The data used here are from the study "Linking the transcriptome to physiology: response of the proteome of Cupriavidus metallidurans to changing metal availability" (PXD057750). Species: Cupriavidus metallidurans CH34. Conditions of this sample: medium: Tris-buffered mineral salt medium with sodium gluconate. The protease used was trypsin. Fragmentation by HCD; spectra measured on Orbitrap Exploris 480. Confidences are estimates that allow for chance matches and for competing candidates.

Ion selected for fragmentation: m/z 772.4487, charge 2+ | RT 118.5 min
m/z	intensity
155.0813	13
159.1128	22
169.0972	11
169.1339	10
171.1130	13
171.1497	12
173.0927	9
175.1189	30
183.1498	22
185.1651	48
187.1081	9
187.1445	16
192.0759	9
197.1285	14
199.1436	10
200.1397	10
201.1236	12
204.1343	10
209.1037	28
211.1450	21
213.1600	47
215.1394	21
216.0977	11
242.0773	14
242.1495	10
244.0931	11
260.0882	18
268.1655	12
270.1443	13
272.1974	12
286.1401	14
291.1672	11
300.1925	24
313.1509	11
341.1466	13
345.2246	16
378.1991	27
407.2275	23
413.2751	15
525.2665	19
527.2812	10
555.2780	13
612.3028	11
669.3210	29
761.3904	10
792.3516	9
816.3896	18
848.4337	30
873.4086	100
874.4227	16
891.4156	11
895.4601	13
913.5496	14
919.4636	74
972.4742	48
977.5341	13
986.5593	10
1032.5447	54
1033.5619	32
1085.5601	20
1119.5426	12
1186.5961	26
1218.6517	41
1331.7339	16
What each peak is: y1 at 175.1189 | a2 at 185.1651 | b2 at 213.1600 | y3 at 345.2246 | int(LIK[Carboxymethyl]) at 413.2751 | y6 at 761.3904 | y7 at 848.4337 | y8 at 919.4636 | y9 at 1032.5447 | y10 at 1218.6517 | y11 at 1331.7339
Sequence: VLIK[Carboxymethyl]IASTWEGIR
Chance of being right: 75%
Observed mass: 1542.883 Da